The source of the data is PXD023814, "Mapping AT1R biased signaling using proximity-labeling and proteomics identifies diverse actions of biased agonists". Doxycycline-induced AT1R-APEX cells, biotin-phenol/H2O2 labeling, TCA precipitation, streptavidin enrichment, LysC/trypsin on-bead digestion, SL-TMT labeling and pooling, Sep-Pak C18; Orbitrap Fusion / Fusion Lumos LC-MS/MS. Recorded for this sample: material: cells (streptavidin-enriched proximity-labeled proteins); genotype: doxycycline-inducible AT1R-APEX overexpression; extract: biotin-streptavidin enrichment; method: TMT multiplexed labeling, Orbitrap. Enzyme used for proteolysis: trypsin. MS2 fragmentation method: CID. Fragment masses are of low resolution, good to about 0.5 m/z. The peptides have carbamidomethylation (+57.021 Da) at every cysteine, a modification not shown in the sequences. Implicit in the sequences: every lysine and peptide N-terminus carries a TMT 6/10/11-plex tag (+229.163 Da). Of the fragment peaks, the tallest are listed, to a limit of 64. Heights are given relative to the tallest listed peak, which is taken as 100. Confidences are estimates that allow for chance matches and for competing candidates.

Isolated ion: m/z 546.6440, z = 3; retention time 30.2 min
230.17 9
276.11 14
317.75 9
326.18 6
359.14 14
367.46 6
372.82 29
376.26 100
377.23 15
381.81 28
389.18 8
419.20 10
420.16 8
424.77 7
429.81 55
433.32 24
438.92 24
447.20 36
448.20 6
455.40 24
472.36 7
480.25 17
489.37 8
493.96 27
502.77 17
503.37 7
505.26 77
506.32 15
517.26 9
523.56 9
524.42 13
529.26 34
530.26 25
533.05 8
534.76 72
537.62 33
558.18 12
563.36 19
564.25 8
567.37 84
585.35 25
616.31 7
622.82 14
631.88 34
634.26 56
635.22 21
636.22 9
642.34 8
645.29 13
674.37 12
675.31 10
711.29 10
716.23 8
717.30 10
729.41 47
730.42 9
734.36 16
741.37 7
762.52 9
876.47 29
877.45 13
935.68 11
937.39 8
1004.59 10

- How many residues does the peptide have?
  The peptide has 10 residues.

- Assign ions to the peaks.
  {"y1": 376.26, "b8^2+ or b3-H2O": 567.37, "y2": 505.26, "y3": 634.26, "b6-H2O^2+": 429.81, "b5": 729.41, "b9^2+": 631.88, "b6": 876.47, "y4^2+": 381.81, "b7-H2O^2+": 493.96, "b3": 585.35, "y5^2+": 455.40, "b6^2+": 438.92, "y3 iso1": 635.22, "b7^2+": 502.77, "y2 iso1": 506.32, "y1 iso1": 377.23, "b9-H2O^2+": 622.82, "b1": 359.14, "b6 iso1": 877.45, "b7": 1004.59, "y4": 762.52, "y3^2+": 317.75, "b5 iso1": 730.42, "b4": 642.34, "y3-H2O": 616.31, "b2": 472.36}

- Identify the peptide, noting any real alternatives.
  {"ELIGSFQEEK": 0.99}